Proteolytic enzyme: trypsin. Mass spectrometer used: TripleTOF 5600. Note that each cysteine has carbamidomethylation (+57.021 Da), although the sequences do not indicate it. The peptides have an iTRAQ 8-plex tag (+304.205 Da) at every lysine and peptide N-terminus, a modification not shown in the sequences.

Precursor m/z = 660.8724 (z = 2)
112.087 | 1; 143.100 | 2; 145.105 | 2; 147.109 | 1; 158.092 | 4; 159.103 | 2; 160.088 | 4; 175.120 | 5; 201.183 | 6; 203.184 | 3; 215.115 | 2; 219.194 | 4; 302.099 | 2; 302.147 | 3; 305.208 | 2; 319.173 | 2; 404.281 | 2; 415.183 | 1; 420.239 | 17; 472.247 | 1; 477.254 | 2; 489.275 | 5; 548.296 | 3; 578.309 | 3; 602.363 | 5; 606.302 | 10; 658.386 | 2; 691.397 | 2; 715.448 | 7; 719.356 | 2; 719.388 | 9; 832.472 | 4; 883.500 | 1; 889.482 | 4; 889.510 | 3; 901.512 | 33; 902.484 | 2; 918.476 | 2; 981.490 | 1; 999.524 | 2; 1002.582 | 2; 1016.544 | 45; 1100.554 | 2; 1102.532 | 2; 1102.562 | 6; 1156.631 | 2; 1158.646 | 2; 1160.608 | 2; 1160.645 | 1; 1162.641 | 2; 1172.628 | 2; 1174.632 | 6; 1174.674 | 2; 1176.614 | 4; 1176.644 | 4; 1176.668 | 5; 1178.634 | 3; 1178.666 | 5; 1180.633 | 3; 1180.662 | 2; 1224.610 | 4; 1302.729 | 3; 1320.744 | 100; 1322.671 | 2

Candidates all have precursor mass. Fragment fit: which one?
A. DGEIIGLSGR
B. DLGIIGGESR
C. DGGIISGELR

A. Counting the matched b and y ions gives 13 for A, 3 for B and 4 for C.

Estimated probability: 0.99
Annotation:
112.087: imm. R-17
158.092: y1-17
175.120: y1
215.115: y2-17
302.147: y3-17
319.173: y3
420.239: b1
472.247: y5-17
477.254: b2
489.275: y5
578.309: a3
602.363: y6
606.302: b3
691.397: a4
715.448: y7
719.388: b4
832.472: b5
883.500: y9-18
889.482: b6
901.512: y9
1002.582: b7
1320.744: precursor